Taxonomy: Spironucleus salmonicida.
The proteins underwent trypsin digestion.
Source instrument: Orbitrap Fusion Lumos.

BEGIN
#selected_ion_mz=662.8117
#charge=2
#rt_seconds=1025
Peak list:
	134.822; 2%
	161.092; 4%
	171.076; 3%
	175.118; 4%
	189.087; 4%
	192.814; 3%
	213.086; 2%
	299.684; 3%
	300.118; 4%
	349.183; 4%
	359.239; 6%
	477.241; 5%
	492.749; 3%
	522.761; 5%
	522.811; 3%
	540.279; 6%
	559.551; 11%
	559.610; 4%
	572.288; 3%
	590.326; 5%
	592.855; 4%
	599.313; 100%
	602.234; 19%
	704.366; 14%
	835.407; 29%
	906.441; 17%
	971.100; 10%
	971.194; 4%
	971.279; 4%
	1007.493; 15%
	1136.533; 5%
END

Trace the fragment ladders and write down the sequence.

Precursor m/z 662.8117 at 2+ works out to 1323.609 Da neutral mass.

From the C-terminus, the y series, with water plus one proton (19.018) as its origin:
y1 175.118: +156.100 = R
y3 349.183: +174.065 = maybe A + C, or S + S; order not shown
y4 477.241: +128.058 = Q
y5 590.326: +113.085 = L/I
y6 704.366: +114.040 = N
y7 835.407: +131.041 = M
y8 906.441: +71.034 = A
y9 1007.493: +101.052 = T
y10 1136.533: +129.040 = E
What remains between the final y ion and the whole peptide (MH+)? 188.08 = maybe S + T; order not shown

These steps get as far as [188.08]ETAMNLQ[174.065]R, leaving the gaps open. I and L are not distinguished.

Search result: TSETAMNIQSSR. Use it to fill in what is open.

188.08 = TS (calculated 188.080)
174.065 = SS (calculated 174.064)
Peptide mass: 1323.609 Da (calculated).

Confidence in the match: 99%
Fragment ions: 161.092 -> a2 | 171.076 -> b2-18 | 175.118 -> y1 | 189.087 -> b2 | 300.118 -> b3-18 | 349.183 -> y3 | 477.241 -> y4 | 590.326 -> y5 | 704.366 -> y6 | 835.407 -> y7 | 906.441 -> y8 | 1007.493 -> y9 | 1136.533 -> y10